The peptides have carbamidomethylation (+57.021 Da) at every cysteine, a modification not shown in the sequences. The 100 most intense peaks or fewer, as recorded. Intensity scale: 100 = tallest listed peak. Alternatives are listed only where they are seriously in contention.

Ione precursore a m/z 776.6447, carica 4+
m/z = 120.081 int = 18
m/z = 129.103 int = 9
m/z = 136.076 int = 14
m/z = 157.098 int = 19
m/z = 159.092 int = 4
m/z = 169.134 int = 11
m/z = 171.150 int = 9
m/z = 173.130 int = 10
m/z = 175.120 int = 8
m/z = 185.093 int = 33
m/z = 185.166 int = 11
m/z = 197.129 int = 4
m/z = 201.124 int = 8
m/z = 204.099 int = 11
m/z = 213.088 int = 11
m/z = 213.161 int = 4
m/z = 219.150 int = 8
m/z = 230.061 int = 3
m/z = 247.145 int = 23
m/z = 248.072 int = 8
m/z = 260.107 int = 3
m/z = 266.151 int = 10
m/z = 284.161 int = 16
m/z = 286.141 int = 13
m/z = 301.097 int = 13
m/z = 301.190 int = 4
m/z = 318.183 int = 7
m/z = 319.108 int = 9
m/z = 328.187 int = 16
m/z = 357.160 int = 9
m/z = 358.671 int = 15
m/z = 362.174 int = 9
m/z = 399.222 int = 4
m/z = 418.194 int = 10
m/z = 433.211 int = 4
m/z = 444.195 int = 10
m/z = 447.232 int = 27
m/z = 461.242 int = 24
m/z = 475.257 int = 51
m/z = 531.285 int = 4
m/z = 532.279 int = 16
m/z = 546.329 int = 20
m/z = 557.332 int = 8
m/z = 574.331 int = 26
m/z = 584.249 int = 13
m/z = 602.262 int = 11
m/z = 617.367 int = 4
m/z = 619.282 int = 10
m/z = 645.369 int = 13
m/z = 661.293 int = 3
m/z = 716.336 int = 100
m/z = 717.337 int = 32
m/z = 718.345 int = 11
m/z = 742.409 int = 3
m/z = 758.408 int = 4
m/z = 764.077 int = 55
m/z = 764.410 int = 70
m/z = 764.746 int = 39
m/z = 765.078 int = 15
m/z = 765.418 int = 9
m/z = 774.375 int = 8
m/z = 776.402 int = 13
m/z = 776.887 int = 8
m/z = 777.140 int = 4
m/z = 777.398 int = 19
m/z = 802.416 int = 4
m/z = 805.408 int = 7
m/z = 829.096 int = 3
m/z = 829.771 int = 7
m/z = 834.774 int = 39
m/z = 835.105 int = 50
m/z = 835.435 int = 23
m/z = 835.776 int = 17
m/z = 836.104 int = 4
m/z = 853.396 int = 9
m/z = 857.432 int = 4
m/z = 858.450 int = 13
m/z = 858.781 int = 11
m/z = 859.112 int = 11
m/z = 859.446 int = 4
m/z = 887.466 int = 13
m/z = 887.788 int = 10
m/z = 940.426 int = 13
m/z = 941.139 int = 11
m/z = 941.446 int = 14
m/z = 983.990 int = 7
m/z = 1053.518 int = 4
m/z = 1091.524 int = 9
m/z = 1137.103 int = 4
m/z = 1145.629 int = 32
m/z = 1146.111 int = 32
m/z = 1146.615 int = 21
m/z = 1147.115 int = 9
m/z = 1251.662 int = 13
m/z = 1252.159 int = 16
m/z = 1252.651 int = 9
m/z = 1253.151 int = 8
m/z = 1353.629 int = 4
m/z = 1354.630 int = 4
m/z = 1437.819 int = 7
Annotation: [(175.120, "y1+ +R"), (447.232, "y5+"), (619.282, "y7+ +GD"), (716.336, "y8+ +P"), (358.671, "y8++"), (853.396, "y9+ +H"), (940.426, "y10+ +S"), (1053.518, "y11+ +L"), (1145.629, "y22++"), (764.077, "y22+++"), (802.416, "y23+++ +D"), (1251.662, "y24++ +P"), (834.774, "y24+++"), (858.450, "y25+++ +A"), (887.466, "y26+++ +S"), (185.093, "b2+ +SP"), (284.161, "b3+ +V"), (444.195, "b4+ +C"), (602.262, "b6+ +SA"), (829.096, "b23+++"), (418.194, "y9-H2O++"), (758.408, "y16-NH3++"), (1137.103, "y22-NH3++"), (266.151, "b3-H2O+"), (584.249, "b6-H2O+"), (157.098, "a2+"), (169.134, "int(PV-CO)"), (173.130, "int(LS-CO)"), (185.166, "int(VI-CO)"), (197.129, "int(PV)"), (201.124, "int(LS)"), (213.088, "int(PD)"), (213.161, "int(VI)"), (230.061, "int(CS-H2O)"), (248.072, "int(CS)"), (260.107, "int(VC)"), (301.097, "int(CSA-H2O)"), (319.108, "int(CSA)"), (357.160, "int(PVC)"), (136.076, "Y immonium"), (717.337, "y8+ isotope"), (718.345, "y8+ 2nd isotope"), (764.410, "y22+++ isotope"), (764.746, "y22+++ 2nd isotope"), (765.078, "y22+++ 3rd isotope"), (835.105, "y24+++ isotope"), (835.435, "y24+++ 2nd isotope"), (835.776, "y24+++ 3rd isotope"), (858.781, "y25+++ isotope"), (859.112, "y25+++ 2nd isotope"), (859.446, "y25+++ 3rd isotope"), (1252.159, "y24++ isotope"), (1252.651, "y24++ 2nd isotope"), (1253.151, "y24++ 3rd isotope")]
Call: SPVCSAPDPNLNYRPVIGILSHPGDGASGR
ID confidence: near certain
Also possible: none found
Chemical formula: C133H211N41O43S
Monoisotopic mass: 3102.5305 Da
Error: +6.2 ppm

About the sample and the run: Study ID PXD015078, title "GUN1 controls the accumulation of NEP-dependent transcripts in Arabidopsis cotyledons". Species of origin: Arabidopsis thaliana. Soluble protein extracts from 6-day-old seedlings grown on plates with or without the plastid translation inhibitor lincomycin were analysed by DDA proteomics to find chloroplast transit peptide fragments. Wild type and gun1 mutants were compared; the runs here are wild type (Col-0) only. Protease for the digest: trypsin. Instrument for these spectra: Q Exactive.